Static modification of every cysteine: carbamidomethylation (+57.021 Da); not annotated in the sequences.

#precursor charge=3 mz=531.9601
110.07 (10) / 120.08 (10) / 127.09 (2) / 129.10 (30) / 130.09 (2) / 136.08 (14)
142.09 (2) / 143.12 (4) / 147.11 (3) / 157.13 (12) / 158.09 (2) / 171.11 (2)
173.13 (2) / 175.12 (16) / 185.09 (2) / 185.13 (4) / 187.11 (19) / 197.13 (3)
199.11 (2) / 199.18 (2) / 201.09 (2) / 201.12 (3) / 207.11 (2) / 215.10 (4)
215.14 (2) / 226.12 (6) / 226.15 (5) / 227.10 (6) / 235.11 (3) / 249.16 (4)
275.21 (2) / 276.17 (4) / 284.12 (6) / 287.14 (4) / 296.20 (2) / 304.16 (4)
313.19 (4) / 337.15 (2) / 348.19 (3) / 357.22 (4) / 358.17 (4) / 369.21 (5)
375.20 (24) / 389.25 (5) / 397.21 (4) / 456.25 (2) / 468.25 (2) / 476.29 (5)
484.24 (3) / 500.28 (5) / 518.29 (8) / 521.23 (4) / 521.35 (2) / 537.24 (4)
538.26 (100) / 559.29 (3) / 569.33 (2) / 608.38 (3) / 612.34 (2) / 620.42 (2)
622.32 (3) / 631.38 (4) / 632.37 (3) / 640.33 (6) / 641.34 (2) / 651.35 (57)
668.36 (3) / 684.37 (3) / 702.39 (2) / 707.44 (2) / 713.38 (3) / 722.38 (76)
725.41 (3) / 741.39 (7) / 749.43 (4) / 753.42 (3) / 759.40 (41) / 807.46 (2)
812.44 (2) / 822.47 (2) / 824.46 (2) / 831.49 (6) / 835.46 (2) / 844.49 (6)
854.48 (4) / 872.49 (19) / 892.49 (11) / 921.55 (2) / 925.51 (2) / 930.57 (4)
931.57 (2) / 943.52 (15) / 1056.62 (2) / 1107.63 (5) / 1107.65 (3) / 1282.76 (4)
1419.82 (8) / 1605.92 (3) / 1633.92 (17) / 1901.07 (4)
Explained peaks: 175.12 y(1); 304.16 y(2); 375.20 y(3); 538.26 y(4); 651.35 y(5); 722.38 y(6); 892.49 y(8); 276.17 b(2); 389.25 b(3); 476.29 b(4); 759.40 b(7); 872.49 b(8); 943.52 b(9); 1056.62 b(10); 158.09 y(1)-NH3; 287.14 y(2)-NH3; 358.17 y(3)-NH3; 521.23 y(4)-NH3; 684.37 b(6)-H2O; 741.39 b(7)-H2O; 854.48 b(8)-H2O; 925.51 b(9)-H2O; 844.49 a(8); 143.12 internal GI-CO; 157.13 internal IA-CO; 171.11 internal GI; 173.13 internal LS-CO; 185.09 internal SP; 185.13 internal IA; 199.11 internal PE-CO; 201.09 internal AE; 201.12 internal LS; 207.11 internal YA-CO; 227.10 internal PE; 235.11 internal YA; 284.12 internal PEG; 348.19 internal AIY; 397.21 internal PEGI; 468.25 internal PEGIA; 120.08 immonium F; 136.08 immonium Y
Candidates, best first: {"FKLSPEGIAIYAER": "98%"}
Mods: none; Chemical formula: C74H116N18O21; Calculated monoisotopic mass: 1592.8562 Da; Mass error: +1.4 ppm; Explained intensity: 66%; Bond coverage: 11 of 13; Protein's organism: Candida albicans; Order taken from the database: F1-K2, P5-E6

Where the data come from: organism=Candida albicans. The study develops mass spectrometry and bioinformatics pipelines to detect low-level amino acid misincorporation across the Candida albicans proteome. It compares a wild-type strain with an engineered strain that misincorporates leucine at high levels at CUG codons. Each lysate was split into 8 gel fractions, and the fractions were reinjected using exclusion lists. Conditions of this sample: strain: T0; genotype: wild type; material: cells; medium: YPD; time: exponential phase (OD 1.0-1.5). The proteins underwent trypsin digestion. Mass spectrometer used: Q Exactive.